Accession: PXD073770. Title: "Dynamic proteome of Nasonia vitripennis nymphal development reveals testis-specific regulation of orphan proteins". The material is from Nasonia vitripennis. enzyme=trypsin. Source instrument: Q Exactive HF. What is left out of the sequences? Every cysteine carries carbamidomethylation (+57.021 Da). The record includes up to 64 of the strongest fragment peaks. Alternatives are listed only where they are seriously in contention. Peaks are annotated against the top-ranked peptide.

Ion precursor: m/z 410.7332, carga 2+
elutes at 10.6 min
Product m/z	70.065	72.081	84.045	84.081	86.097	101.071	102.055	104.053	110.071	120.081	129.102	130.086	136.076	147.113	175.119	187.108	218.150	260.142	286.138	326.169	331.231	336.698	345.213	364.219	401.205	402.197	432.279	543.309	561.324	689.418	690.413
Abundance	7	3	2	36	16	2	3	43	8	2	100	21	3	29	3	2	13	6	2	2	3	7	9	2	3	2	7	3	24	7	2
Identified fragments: 147.113 -> y(1) +K | 218.150 -> y(2) +A | 331.231 -> y(3) +L | 432.279 -> y(4) +T | 561.324 -> y(5) +E | 689.418 -> y(6) +K | 345.213 -> y(6)++ | 260.142 -> b(2) +MK | 129.102 -> y(1)-H2O | 130.086 -> y(1)-NH3 | 543.309 -> y(5)-H2O | 336.698 -> y(6)-NH3++ | 84.045 -> E-H2O immonium | 84.081 -> K-NH3 immonium | 86.097 -> L/I immonium | 102.055 -> E immonium | 104.053 -> M immonium
Likeliest peptide: MKETLAK (very high, 99%)
Matched intensity: 88%; Cleavages seen: 6 of 6; Taxon: Nasonia vitripennis; Measured neutral mass: 819.452 Da